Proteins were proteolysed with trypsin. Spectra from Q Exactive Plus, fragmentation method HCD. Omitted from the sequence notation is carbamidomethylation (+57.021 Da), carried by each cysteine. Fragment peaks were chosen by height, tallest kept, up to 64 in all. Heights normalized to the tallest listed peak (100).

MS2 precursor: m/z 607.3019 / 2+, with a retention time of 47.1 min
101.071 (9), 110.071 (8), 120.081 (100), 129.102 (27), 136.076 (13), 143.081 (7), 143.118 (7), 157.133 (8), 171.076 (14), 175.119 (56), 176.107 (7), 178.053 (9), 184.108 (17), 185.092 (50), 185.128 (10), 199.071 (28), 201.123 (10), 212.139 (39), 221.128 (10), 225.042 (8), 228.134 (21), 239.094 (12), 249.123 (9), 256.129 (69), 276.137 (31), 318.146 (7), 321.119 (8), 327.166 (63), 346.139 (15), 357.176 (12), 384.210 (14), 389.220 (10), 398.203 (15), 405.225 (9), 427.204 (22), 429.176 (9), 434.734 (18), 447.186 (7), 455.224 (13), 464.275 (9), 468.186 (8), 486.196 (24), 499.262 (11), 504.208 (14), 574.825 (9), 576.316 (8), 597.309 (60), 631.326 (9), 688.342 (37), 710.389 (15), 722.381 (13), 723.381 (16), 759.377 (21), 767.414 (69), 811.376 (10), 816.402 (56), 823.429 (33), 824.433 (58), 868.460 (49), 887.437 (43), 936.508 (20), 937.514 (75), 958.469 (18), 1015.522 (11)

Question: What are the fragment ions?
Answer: 175.119 = y1 | 405.225 = y3 | 631.326 = y5 | 688.342 = y6 | 759.377 = y7 | 816.402 = y8 | 887.437 = y9 | 958.469 = y10 | 185.092 = b2 | 256.129 = b3 | 327.166 = b4 | 398.203 = b5 | 455.224 = b6 | 228.134 = a3

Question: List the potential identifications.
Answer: [+42.0106]-AAAAAGAGPEMVR
Est. probability: 99%
Looks chimeric with: M[+15.9949]KLTFSEAIR (2+, m/z 606.33): 276.137 = b2 | 389.220 = b3 | 722.381 = y6 | 823.429 = y7 | 936.508 = y8